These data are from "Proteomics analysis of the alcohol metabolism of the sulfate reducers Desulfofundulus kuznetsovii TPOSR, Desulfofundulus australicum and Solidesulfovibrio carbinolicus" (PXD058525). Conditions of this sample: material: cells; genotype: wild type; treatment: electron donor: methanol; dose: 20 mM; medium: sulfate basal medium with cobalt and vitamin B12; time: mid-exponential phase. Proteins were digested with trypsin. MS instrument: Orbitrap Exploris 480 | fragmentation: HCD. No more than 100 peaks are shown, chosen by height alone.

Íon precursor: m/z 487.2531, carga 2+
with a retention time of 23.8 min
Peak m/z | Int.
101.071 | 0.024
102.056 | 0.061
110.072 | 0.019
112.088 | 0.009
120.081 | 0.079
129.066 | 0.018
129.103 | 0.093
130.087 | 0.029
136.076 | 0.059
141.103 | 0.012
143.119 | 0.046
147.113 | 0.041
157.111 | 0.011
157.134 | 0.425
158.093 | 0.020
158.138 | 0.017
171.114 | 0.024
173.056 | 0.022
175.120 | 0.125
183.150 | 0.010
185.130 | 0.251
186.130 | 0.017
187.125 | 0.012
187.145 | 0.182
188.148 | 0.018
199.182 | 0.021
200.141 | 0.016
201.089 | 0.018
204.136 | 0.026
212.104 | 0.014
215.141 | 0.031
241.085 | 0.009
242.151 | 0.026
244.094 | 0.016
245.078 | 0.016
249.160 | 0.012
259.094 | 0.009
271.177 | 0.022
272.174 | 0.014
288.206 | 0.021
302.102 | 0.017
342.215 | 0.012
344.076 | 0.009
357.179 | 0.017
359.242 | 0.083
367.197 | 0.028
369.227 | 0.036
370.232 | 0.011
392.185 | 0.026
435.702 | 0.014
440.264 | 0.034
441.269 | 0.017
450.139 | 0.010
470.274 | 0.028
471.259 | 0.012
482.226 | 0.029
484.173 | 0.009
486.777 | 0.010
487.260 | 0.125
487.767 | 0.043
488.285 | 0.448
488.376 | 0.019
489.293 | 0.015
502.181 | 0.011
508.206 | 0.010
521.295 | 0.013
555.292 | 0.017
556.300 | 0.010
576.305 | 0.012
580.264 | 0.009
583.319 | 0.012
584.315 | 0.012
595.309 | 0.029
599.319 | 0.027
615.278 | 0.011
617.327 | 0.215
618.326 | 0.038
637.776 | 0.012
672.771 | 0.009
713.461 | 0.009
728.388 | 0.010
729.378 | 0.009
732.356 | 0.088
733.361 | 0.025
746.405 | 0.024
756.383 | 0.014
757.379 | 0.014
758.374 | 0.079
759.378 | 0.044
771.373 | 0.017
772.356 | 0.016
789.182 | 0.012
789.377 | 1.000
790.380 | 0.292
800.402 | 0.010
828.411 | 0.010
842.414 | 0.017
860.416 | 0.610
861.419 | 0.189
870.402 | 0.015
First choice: LAGDEEALR
Match probability: 99%
PTMs: none | Formula: C40H68N12O16 | Calculated mass: 972.4876 Da | Observed mass: 972.492 Da | Peptide ends: one end was not made by the enzyme
Peak labels: 175.120 -> y1, 288.206 -> y2, 359.242 -> y3, 617.327 -> y5, 732.356 -> y6, 789.377 -> y7, 860.416 -> y8, 185.130 -> b2, 242.151 -> b3, 357.179 -> b4, 157.111 -> y1-H2O, 158.093 -> y1-NH3, 271.177 -> y2-NH3, 342.215 -> y3-NH3, 470.274 -> y4-H2O, 471.259 -> y4-NH3, 599.319 -> y5-H2O, 771.373 -> y7-H2O, 772.356 -> y7-NH3, 157.134 -> a2, 101.071 -> internal AG-CO, 129.066 -> internal AG, 173.056 -> internal GD, 201.089 -> internal EA, 241.085 -> internal EE-H2O, 244.094 -> internal AGD, 245.078 -> internal DE, 259.094 -> internal EE, 302.102 -> internal GDE, 102.056 -> imm(E), 112.088 -> imm(R-NH3), 158.138 -> a2 13C, 618.326 -> y5 13C, 733.361 -> y6 13C, 790.380 -> y7 13C, 861.419 -> y8 13C